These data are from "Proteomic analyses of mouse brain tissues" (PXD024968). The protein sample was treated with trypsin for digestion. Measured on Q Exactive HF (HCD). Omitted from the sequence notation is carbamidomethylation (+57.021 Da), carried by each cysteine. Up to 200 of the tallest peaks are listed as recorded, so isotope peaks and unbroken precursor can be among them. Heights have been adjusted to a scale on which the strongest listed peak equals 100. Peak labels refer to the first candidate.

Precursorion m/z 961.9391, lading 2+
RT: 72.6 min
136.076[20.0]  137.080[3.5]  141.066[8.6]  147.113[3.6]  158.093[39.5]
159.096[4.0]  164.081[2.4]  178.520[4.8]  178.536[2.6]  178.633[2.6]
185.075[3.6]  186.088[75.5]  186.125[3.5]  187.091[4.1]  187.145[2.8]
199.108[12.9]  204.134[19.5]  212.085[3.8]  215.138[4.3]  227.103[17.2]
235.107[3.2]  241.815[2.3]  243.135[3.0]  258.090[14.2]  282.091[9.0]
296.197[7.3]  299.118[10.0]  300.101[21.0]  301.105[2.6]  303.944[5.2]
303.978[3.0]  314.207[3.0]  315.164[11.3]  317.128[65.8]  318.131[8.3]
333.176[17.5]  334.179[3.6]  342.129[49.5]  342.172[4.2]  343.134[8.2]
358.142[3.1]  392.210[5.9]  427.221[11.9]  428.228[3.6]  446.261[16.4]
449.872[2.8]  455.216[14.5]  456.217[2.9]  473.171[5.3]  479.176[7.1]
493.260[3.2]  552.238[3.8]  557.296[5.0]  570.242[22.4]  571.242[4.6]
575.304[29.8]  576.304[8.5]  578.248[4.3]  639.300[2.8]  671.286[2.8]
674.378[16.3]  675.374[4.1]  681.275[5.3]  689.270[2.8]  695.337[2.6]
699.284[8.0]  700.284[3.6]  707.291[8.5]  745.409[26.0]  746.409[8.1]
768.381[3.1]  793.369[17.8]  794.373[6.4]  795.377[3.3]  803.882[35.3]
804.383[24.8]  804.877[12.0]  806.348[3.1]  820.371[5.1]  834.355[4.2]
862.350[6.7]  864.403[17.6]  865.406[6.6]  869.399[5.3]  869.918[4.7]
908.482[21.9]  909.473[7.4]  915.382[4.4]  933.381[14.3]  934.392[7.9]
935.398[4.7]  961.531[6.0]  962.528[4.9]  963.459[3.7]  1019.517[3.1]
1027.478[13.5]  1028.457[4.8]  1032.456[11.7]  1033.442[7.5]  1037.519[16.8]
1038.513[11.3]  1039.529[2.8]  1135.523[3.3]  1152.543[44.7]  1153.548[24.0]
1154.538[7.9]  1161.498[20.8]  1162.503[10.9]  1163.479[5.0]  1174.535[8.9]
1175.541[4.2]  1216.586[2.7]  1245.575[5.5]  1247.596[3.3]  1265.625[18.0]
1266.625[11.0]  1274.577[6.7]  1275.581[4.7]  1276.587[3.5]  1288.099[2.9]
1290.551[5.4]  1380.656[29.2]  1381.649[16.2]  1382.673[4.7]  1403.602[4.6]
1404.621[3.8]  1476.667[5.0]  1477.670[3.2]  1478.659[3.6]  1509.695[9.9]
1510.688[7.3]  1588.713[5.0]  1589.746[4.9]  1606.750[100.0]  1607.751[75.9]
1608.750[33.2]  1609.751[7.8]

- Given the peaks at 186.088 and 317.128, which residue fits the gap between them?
  The gap amounts to 131.040; the matching residue is methionine (M) at residue mass 131.040.

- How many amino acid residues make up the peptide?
  It has 17 residues.

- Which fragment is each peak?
  147.11 (y1 +K), 204.13 (y2 +G), 333.18 (y3 +E), 446.26 (y4 +I), 575.30 (y5 +E), 674.38 (y6 +V), 745.41 (y7 +A), 1037.52 (y9 +EY), 1152.54 (y10 +D), 1265.63 (y11 +I), 1380.66 (y12 +D), 1509.70 (y13 +E), 1606.75 (y14 +P), 803.88 (y14^2), 869.40 (y15^2 +M), 186.09 (b2 +NA), 317.13 (b3 +M), 186.13 (y2-H2O), 315.16 (y3-H2O), 557.30 (y5-H2O), 1135.52 (y10-NH3), 299.12 (b3-H2O), 300.10 (b3-NH3), 158.09 (a2), 199.11 (int(PE-CO)), 215.14 (int(EI-CO)), 227.10 (int(PE)), 235.11 (int(YA)), 243.14 (int(EI)), 334.18 (int(YAV)), 342.13 (int(PED)), 358.14 (int(MPE)), 455.22 (int(PEDI)), 473.17 (int(MPED)), 479.18 (int(DEYA)), 570.24 (int(PEDID)), 699.28 (int(PEDIDE)), 136.08 (immonium Y), 137.08 (immonium Y+i), 159.10 (a2+i), 187.09 (b2+i), 301.11 (b3-NH3+i), 318.13 (b3+i), 343.13 (int(PED)+i), 456.22 (int(PEDI)+i), 571.24 (int(PEDID)+i), 576.30 (y5+i), 700.28 (int(PEDIDE)+i), 746.41 (y7+i), 804.38 (y14^2+i), 1153.55 (y10+i), 1266.63 (y11+i), 1381.65 (y12+i), 1510.69 (y13+i), 1607.75 (y14+i), 1608.75 (y14+2i), 1609.75 (y14+3i)

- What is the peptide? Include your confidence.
  1) NAMPEDIDEYAVEIEGK - 99%